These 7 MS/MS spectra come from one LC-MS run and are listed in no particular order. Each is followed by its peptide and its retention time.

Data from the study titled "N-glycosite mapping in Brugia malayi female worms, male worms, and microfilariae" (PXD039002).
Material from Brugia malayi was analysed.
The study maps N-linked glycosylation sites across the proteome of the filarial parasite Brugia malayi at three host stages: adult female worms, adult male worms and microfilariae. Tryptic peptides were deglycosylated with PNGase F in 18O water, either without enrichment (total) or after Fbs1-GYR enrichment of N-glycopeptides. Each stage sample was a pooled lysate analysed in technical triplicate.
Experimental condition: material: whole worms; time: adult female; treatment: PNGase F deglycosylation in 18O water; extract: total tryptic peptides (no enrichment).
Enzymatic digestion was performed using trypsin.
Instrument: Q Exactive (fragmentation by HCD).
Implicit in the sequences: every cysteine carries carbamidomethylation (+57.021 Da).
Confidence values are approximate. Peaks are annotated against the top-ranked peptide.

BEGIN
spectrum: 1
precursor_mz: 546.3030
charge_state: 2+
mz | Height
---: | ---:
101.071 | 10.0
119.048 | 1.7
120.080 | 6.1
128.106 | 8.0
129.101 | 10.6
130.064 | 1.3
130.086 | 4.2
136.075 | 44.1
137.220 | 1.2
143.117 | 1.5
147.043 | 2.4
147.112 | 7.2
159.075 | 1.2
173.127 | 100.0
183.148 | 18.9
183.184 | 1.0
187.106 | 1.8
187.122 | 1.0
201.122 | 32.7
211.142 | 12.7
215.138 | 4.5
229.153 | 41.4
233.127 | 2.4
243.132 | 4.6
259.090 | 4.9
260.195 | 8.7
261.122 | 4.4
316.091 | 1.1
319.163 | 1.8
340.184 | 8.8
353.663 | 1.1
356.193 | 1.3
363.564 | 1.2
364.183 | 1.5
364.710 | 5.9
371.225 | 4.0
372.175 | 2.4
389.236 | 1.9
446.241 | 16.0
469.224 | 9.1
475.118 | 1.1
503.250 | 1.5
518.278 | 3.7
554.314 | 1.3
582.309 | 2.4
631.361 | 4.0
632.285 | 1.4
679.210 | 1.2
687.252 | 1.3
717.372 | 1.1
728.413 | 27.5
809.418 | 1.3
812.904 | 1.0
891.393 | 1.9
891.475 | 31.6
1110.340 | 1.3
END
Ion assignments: y1 147.112 | y2 260.195 | y3 389.236 | y4 518.278 | y5 631.361 | y6 728.413 | y6++ 364.710 | y7 891.475 | y7++ 446.241 | b2 201.122 | b3 364.183 | y1-H2O 129.101 | y1-NH3 130.086 | y3-H2O 371.225 | y6-NH3++ 356.193 | a2 173.127 | int. PL-CO 183.148 | int. PL 211.142 | int. LE-CO 215.138 | int. YP-CO 233.127 | int. LE 243.132 | int. EE 259.090 | int. YP 261.122 | int. PLE 340.184 | int. LEE 372.175 | int. PLEE 469.224 | int. YPLE 503.250 | int. PLEEL 582.309 | imm(Y) 136.075
Assignment: TVYPLEELK - 0.99
Eluted at 68.0 min

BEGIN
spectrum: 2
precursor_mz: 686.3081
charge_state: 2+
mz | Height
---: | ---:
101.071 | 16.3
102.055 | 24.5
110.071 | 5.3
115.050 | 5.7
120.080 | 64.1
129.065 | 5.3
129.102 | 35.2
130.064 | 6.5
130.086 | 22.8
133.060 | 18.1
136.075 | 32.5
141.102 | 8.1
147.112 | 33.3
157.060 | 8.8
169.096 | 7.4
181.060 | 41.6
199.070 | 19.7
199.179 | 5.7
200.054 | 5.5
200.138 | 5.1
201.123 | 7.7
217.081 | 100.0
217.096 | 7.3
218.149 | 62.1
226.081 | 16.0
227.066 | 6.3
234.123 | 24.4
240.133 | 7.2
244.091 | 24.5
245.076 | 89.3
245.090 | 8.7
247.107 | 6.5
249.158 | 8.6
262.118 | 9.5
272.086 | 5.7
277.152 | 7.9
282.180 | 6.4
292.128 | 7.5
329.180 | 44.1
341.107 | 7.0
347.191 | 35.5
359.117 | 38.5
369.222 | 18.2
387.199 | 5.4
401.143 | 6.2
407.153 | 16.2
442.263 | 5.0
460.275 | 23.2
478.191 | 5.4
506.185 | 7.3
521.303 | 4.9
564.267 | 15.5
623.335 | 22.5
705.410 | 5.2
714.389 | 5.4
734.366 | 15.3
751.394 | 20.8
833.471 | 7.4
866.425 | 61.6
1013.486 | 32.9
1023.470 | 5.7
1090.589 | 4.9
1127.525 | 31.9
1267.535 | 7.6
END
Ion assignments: y1 147.112 | y2 218.149 | y3 347.191 | y4 460.275 | y5 623.335 | y6 751.394 | y7 866.425 | y8 1013.486 | y9 1127.525 | y9++ 564.267 | b2 245.076 | b3 359.117 | b4 506.185 | y1-H2O 129.102 | y1-NH3 130.086 | y2-H2O 200.138 | y2-NH3 201.123 | y3-H2O 329.180 | y4-H2O 442.263 | y6-NH3 734.366 | b2-H2O 227.066 | b3-H2O 341.107 | a2 217.081 | a4 478.191 | int. EN-H2O 226.081 | int. NF-CO 234.123 | int. EN 244.091 | int. YL-CO 249.158 | int. NF 262.118 | int. YL 277.152 | int. QY 292.128 | int. DQY 407.153 | imm(Q) 101.071 | imm(E) 102.055 | imm(F) 120.080 | imm(Y) 136.075
Assignment: DENFDQYLEAK - 0.99
Eluted at 71.8 min

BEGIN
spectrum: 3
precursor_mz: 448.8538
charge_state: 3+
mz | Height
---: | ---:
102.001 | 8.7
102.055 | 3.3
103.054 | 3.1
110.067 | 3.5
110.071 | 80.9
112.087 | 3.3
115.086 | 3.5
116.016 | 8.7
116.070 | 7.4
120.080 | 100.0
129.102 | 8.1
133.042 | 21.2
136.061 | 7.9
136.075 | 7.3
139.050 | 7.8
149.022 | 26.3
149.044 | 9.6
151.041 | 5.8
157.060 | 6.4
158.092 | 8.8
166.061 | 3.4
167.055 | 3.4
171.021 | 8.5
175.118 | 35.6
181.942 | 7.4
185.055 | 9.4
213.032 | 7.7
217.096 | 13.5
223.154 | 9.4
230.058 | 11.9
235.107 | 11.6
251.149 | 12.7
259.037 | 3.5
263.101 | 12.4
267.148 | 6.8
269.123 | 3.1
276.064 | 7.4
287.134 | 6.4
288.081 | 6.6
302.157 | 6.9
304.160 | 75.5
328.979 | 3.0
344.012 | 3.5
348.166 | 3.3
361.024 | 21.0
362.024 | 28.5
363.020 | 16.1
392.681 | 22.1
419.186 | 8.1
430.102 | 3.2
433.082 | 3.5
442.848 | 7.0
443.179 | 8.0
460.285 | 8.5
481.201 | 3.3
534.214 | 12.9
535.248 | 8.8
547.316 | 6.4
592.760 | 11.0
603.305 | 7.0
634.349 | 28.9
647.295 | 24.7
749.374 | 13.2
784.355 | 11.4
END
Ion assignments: y1 175.118 | y2 304.160 | y3 419.186 | y4 534.214 | y5 647.295 | y6 784.355 | y6++ 392.681 | y9++ 535.248 | y10++ 592.760 | b2 276.064 | y1-NH3 158.092 | y2-NH3 287.134 | b4-H2O 430.102 | a1 133.042 | precursor-H2O+++ 442.848 | precursor-NH3+++ 443.179 | int. LH-CO 223.154 | int. LH 251.149 | int. DGD 288.081 | int. HLDD 481.201 | imm(E) 102.055 | imm(H) 110.071 | imm(R-NH3) 112.087
Assignment: CDGDLHLDDER - 0.99
Eluted at 38.1 min

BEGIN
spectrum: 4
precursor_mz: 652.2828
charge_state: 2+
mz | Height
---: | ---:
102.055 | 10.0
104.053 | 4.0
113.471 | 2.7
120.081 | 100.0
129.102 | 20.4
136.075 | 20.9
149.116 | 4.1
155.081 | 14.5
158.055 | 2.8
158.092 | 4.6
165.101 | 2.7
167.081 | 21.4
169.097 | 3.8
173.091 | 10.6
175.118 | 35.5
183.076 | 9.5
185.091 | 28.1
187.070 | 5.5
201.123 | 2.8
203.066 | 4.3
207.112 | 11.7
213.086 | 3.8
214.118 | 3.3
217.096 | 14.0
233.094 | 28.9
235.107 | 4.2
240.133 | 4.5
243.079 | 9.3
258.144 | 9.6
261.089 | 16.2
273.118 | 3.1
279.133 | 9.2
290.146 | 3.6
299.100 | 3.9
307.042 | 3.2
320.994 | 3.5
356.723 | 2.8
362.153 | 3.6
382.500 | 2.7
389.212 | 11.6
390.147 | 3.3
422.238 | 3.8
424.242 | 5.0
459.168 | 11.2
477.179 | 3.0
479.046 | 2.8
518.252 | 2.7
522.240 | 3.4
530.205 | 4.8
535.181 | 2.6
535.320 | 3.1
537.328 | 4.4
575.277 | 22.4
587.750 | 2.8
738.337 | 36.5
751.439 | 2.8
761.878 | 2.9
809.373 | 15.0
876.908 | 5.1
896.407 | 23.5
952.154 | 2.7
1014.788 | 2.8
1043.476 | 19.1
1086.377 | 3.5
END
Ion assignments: y1 175.118 | y2 290.146 | y3 389.212 | y4 518.252 | y5 575.277 | y6 738.337 | y7 809.373 | y8 896.407 | y9 1043.476 | y9++ 522.240 | b2 261.089 | y1-NH3 158.092 | y2-NH3 273.118 | y5-H2O++ 279.133 | b2-H2O 243.079 | b3-H2O 390.147 | b4-H2O 477.179 | a1 102.055 | a2 233.094 | int. GE 187.070 | int. FS-CO 207.112 | int. FS-H2O 217.096 | int. FS 235.107 | imm(M) 104.053 | imm(F) 120.081 | imm(Y) 136.075
Assignment: EMFSAYGEVDR - 0.99
Eluted at 60.6 min

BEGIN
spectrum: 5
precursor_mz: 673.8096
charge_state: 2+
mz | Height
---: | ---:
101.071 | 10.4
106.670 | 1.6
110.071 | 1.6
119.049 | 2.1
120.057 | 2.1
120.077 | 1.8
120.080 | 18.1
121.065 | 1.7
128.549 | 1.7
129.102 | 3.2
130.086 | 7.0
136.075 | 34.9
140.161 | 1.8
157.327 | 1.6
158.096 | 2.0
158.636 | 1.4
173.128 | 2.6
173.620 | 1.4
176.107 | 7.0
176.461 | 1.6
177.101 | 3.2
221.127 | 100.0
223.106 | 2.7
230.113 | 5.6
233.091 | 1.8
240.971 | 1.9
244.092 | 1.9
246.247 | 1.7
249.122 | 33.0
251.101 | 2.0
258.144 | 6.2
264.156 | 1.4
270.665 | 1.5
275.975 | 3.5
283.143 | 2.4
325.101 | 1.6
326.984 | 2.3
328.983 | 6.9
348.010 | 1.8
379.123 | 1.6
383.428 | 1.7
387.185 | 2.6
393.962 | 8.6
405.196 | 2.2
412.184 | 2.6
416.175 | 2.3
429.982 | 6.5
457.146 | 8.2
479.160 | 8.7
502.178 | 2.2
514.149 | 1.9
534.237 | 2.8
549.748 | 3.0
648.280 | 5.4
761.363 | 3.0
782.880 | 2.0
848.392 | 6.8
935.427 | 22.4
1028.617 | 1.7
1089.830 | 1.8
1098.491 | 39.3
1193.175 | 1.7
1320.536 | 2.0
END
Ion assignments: y3 405.196 | y4 534.237 | y5 648.280 | y6 761.363 | y7 848.392 | y8 935.427 | y9 1098.491 | y9++ 549.748 | b2 249.122 | b3 412.184 | y1-H2O 129.102 | y1-NH3 130.086 | y2-H2O 258.144 | y3-H2O 387.185 | a2 221.127 | int. YS-CO 223.106 | int. YS-H2O 233.091 | int. NE 244.092 | int. YS 251.101 | int. NEEE 502.178 | imm(F) 120.080 | imm(Y) 136.075
Assignment: TFYSSLNEEEK - 0.99
Eluted at 51.4 min

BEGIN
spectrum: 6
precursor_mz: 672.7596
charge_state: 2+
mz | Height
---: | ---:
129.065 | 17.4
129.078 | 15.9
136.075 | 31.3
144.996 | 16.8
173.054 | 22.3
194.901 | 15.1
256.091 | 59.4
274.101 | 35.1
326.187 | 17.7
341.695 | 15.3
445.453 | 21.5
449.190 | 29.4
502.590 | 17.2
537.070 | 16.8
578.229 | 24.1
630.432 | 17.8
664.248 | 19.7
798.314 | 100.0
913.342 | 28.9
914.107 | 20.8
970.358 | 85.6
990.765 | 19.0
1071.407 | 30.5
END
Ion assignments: y3 449.190 | y4 578.229 | y6 798.314 | y7 913.342 | y8 970.358 | y9 1071.407 | b2 173.054 | b3 274.101 | b3-H2O 256.091 | precursor-NH3++ 664.248 | imm(Y) 136.075
Assignment: DGTTGDGYENCR - 0.99
Eluted at 24.2 min

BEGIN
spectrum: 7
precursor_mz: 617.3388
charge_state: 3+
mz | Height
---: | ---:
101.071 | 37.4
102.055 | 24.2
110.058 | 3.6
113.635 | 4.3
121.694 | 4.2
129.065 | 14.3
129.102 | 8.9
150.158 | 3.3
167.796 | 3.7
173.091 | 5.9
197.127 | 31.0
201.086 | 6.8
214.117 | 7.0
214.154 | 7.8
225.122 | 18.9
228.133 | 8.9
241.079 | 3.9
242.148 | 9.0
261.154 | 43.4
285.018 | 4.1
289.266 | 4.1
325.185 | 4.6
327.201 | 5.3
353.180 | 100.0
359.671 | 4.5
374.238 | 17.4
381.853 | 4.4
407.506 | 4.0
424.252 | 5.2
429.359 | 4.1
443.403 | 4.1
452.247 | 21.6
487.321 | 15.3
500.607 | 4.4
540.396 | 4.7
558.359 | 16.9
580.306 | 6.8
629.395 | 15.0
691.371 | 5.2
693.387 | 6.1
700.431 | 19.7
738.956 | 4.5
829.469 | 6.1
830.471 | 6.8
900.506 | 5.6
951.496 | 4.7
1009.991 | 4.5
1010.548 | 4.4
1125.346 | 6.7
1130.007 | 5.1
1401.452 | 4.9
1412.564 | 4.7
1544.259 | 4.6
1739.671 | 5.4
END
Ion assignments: y3 261.154 | y4 374.238 | y5 487.321 | y6 558.359 | y7 629.395 | y8 700.431 | y9 829.469 | y10 900.506 | b2 225.122 | b3 353.180 | b4 452.247 | b5 580.306 | b6 693.387 | y1-H2O 129.102 | y14-NH3++ 691.371 | a2 197.127 | a3 325.185 | a4 424.252 | int. EA-CO 173.091 | int. EA 201.086 | int. AAA 214.117 | int. LQ-CO 214.154 | int. QV 228.133 | int. LQ 242.148 | int. AAAL 327.201 | imm(Q) 101.071 | imm(E) 102.055
Assignment: (pyro)-QLQVQIQEAEAAALLGGK - 0.99
Eluted at 120.1 min